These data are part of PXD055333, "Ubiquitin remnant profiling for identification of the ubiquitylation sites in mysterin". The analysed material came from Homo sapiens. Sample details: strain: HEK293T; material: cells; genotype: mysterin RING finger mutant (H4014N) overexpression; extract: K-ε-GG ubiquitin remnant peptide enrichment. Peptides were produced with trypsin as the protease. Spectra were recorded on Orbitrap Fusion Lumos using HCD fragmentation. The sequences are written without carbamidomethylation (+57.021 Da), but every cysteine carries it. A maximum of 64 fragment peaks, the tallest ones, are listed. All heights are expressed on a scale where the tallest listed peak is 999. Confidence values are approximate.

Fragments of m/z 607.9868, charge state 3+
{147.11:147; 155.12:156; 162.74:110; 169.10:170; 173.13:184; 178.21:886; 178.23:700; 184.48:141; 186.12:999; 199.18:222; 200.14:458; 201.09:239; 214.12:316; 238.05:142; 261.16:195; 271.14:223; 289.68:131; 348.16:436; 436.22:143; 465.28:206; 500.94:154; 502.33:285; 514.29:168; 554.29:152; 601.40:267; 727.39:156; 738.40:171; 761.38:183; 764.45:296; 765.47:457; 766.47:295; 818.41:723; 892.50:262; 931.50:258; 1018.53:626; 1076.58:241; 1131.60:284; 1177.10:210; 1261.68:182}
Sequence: NLFSQTLSLGSQK[+114.0429]ER
ID confidence: 90%
Competing matches: n/a
Modifications: a diglycine remnant of ubiquitin on K13
Precursor error: +0.3 ppm
Intensity explained: 22%
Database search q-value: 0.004
Organism: Homo sapiens
Stretches of unproven order: N1-T6, S11-R15
Annotation: 200.14 = a2 | 761.38 = y5 | 818.41 = y6 | 931.50 = y7 | 1018.53 = y8 | 1131.60 = y9